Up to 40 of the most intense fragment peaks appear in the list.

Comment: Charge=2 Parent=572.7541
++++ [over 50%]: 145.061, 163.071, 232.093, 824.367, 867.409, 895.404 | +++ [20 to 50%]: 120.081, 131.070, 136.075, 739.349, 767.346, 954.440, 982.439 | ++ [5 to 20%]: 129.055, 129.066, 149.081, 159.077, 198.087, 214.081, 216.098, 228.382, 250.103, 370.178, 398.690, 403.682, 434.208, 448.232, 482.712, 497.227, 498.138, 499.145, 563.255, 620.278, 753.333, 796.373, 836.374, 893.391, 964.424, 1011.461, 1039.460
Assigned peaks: y2 +GS = 163.07 | y3 +S = 250.10 | b2 +QS = 216.10 | b9 = 895.40 | b10 +S = 982.44 | b11 +G = 1039.46 | y2-H2O = 145.06 | y3-H2O = 232.09 | y8-H2O = 767.35 | y9-H2O = 824.37 | b2-H2O = 198.09 | b10-H2O = 964.42 | b10-H2O(2+) = 482.71 | a9 = 867.41 | a10 = 954.44 | a11 = 1011.46
Likeliest peptide: QSSGHGRQGSGS [0.60]
Measured neutral mass: 1143.494 Da

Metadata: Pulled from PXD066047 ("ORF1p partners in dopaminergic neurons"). The study's record names Homo sapiens and Mus musculus. Recorded for this sample: material: differentiated dopaminergic neurons. Protease: trypsin. The fragmentation method was HCD, and the measurements were made on Orbitrap Exploris 480.